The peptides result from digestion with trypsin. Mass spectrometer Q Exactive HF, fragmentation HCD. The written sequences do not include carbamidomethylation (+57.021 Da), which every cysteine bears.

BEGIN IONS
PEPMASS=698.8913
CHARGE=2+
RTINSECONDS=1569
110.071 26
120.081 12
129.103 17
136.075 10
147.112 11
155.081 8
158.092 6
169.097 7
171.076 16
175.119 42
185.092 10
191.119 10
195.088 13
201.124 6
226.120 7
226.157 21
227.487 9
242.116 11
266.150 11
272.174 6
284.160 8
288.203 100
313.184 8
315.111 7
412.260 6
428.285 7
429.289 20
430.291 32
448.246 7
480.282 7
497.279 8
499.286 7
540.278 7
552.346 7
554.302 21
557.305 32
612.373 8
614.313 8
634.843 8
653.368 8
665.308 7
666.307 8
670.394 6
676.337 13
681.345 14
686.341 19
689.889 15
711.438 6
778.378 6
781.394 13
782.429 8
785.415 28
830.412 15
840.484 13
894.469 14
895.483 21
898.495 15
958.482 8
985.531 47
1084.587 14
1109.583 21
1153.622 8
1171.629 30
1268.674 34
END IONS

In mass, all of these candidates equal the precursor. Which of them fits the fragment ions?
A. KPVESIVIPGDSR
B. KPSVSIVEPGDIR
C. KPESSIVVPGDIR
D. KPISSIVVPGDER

KPSVSIVEPGDIR (B). Compare the matched b and y ions: 5 for A, 19 for B, 9 for C and 5 for D.

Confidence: 99%
Peak labels: 155.081 -> int PG | 158.092 -> y1-NH3 | 175.119 -> y1 | 185.092 -> int PS | 201.124 -> int SI | 226.157 -> b2 | 266.150 -> int PSV-H2O | 284.160 -> int PSV | 288.203 -> y2 | 313.184 -> b3 | 412.260 -> b4 | 499.286 -> b5 | 540.278 -> y5-NH3 | 557.305 -> y5 | 612.373 -> b6 | 634.843 -> y12^2+ | 686.341 -> y6 | 689.889 -> parent-H2O^2+ | 711.438 -> b7 | 785.415 -> y7 | 840.484 -> b8 | 898.495 -> y8 | 985.531 -> y9 | 1084.587 -> y10 | 1109.583 -> b11 | 1153.622 -> y11-H2O | 1171.629 -> y11 | 1268.674 -> y12